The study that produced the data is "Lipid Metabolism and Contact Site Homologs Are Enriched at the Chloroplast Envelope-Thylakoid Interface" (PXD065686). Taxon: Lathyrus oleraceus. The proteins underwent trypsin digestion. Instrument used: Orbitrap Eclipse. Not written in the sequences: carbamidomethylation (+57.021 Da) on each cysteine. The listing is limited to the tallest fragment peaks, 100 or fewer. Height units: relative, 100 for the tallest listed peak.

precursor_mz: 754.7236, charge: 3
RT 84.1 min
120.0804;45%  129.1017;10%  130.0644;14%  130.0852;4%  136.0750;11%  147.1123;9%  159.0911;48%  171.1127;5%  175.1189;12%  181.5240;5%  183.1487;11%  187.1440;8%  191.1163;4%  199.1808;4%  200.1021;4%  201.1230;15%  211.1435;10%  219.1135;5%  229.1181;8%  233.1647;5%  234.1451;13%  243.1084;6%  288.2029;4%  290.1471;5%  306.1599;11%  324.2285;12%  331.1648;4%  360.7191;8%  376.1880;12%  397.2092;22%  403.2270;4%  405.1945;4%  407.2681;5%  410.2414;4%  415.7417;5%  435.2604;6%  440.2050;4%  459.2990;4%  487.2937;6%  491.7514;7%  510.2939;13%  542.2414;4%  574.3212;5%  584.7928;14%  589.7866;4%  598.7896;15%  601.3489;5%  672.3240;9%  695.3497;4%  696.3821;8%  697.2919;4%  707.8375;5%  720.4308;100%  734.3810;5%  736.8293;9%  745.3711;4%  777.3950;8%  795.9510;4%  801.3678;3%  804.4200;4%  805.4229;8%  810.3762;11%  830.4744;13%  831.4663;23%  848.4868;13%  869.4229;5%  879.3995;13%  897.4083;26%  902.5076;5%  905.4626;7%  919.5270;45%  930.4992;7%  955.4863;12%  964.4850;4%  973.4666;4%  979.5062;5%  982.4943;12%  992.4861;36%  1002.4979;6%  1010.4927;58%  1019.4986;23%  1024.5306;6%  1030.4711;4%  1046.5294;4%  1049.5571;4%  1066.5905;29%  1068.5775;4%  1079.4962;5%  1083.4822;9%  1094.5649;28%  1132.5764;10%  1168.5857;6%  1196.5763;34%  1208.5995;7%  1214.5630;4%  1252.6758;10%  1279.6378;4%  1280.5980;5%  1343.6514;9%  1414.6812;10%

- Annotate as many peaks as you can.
  120.0804 immonium F; 129.1017 y(1)-H2O; 130.0852 y(1)-NH3; 136.0750 immonium Y; 147.1123 y(1); 159.0911 immonium W; 171.1127 b(2); 183.1487 int PI-CO; 191.1163 int FA-CO; 200.1021 int AQ; 201.1230 int SI; 211.1435 int PI; 219.1135 int FA; 234.1451 y(2); 324.2285 int PII; 360.7191 y(6)^2; 397.2092 y(3); 405.1945 int WFA; 410.2414 int AQPI; 415.7417 y(7)-H2O^2; 440.2050 b(9)-H2O^2; 487.2937 int PIIY; 510.2939 y(4); 574.3212 int PIIYS; 589.7866 b(11)-H2O^2; 598.7896 b(11)^2; 672.3240 b(12)^2; 695.3497 b(7); 707.8375 b(13)^2; 720.4308 y(6); 810.3762 b(8); 830.4744 y(7)-H2O; 831.4663 y(7)-NH3; 848.4868 y(7); 879.3995 b(9)-H2O; 897.4083 b(9); 902.5076 y(8)-NH3; 919.5270 y(8); 982.4943 a(10); 992.4861 b(10)-H2O; 1002.4979 y(17)-NH3^2; 1010.4927 b(10); 1046.5294 y(18)^2; 1066.5905 y(9); 1196.5763 b(11); 1252.6758 y(10); 1343.6514 b(12); 1414.6812 b(13)

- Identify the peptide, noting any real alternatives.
  LGATQSHDSIWFAQPIIYSK
Estimated probability: 99%

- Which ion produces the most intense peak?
  The peak at m/z 720.4308 is the ion y(6), which here means the last 6 residues (PIIYSK), charge 1+.

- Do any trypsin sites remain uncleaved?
  Missed cleavages: none.